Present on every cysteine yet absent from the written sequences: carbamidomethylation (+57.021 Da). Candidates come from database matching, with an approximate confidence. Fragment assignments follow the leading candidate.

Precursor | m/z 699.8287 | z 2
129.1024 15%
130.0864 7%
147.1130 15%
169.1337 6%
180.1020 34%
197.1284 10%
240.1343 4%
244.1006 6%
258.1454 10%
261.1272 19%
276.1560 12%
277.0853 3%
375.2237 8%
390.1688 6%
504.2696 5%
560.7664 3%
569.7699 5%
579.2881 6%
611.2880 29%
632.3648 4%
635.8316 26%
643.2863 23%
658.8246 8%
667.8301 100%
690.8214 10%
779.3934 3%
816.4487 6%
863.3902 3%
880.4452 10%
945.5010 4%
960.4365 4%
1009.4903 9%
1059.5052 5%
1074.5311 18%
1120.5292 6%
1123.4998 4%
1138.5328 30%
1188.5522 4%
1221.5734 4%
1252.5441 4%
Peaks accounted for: {"y1 +K": 147.1130, "y2 +E": 276.1560, "y3 +V": 375.2237, "y4 +E": 504.2696, "y5 +K": 632.3648, "y6 +M[+15.9949]": 779.3934, "y7 +T": 880.4452, "y8 +E": 1009.4903, "y9 +E": 1138.5328, "y9++": 569.7699, "y10++ +M[+15.9949]": 643.2863, "b2 +IM[+15.9949]": 261.1272, "b3 +E": 390.1688, "b9": 1123.4998, "b10 +E": 1252.5441, "y1-H2O": 129.1024, "y1-NH3": 130.0864, "y2-H2O": 258.1454, "y7-CH4SO": 816.4487, "y9-CH4SO": 1074.5311, "y9-H2O": 1120.5292, "y9-H2O++": 560.7664, "y10-CH4SO": 1221.5734, "y10-CH4SO++": 611.2880, "b2-CH4SO": 197.1284, "b8-CH4SO": 960.4365, "b9-CH4SO": 1059.5052, "b10-CH4SO": 1188.5522, "parent-CH4SO++": 667.8301, "parent-H2O++": 690.8214}
Proposed sequence: IM[+15.9949]EETM[+15.9949]KEVEK 99%
Formula: C57H99N13O23S2
Monoisotopic mass: 1397.6418 Da
Bond coverage: 10 of 10
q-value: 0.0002

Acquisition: The proteins were cleaved with trypsin. The peptide ions were fragmented by HCD.